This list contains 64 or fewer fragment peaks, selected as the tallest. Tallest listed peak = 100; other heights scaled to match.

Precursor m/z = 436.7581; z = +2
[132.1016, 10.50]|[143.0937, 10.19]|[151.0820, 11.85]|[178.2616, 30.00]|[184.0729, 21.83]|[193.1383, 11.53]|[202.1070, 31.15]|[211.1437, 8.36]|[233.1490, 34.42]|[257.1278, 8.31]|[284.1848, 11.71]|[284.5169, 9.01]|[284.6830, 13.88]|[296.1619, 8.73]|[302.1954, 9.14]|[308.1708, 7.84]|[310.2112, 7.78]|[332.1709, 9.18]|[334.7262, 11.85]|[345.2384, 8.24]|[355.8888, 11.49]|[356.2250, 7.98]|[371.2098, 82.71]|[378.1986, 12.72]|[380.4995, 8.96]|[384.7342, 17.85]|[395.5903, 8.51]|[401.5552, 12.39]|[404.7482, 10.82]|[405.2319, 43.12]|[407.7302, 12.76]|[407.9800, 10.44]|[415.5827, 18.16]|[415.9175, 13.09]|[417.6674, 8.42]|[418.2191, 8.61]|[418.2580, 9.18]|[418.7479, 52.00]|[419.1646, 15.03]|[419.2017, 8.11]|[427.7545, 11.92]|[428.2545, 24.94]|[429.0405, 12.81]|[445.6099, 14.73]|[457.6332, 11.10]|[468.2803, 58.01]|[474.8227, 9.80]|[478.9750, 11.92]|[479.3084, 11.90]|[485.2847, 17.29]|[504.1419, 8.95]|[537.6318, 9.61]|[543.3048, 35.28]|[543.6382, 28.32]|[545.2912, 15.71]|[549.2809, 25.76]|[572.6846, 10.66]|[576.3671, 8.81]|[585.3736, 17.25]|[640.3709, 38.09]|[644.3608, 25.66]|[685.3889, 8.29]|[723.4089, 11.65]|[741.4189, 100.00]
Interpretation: LPVGTTATL
Certainty: 80%
Alternative assignments: PLKETATI [15%]
The evidence is split between these peptides.
Ion assignments, taking the likeliest candidate: 132.1016 = y1, 233.1490 = y2, 405.2319 = y4, 211.1437 = b2, 310.2112 = b3, 468.2803 = b5, 640.3709 = b7, 741.4189 = b8, 545.2912 = y6-H2O, 644.3608 = y7-H2O, 723.4089 = b8-H2O, 427.7545 = p-H2O(2+)

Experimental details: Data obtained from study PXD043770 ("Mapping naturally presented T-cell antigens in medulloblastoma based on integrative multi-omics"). Sample from Homo sapiens. Recorded for this sample: material: brain tumor tissue; clinical group: medulloblastoma; extract: HLA class I immunoprecipitation (W6/32). Enzyme: none (no digestion step). Instrument = Orbitrap Fusion Lumos; fragmentation = CID.